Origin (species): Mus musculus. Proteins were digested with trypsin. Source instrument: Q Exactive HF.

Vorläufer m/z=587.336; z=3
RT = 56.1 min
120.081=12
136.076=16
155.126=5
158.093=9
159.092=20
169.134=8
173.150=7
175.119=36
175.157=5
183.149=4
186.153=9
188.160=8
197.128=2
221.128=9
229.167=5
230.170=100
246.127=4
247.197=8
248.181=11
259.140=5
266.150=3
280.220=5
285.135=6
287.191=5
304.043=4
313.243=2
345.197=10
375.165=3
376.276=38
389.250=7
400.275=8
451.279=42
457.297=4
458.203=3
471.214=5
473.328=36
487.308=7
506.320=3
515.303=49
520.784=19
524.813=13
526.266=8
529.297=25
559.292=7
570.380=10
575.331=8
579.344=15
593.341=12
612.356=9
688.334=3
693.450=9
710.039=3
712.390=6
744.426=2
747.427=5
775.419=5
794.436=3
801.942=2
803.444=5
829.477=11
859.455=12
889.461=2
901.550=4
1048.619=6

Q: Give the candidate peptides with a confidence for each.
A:
* [+229.1629]-K[+229.1629]AQDFHWLTR, confident, 99%

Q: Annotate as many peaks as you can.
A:
| m/z | ion |
|---|---|
| 120.08 | imm. F |
| 158.09 | y(1)-NH3 |
| 159.09 | imm. W |
| 175.12 | y(1) |
| 230.17 | cleaved tag |
| 259.14 | y(2)-NH3 |
| 389.25 | y(3) |
| 451.28 | b(4)++ |
| 471.21 | FHW internal |
| 524.81 | b(5)++ |
| 575.33 | y(4) |
| 593.34 | b(6)++ |
| 712.39 | y(5) |
| 859.46 | y(6) |
| 901.55 | b(4) |
| 1048.62 | b(5) |

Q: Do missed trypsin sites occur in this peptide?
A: 1, namely after K1.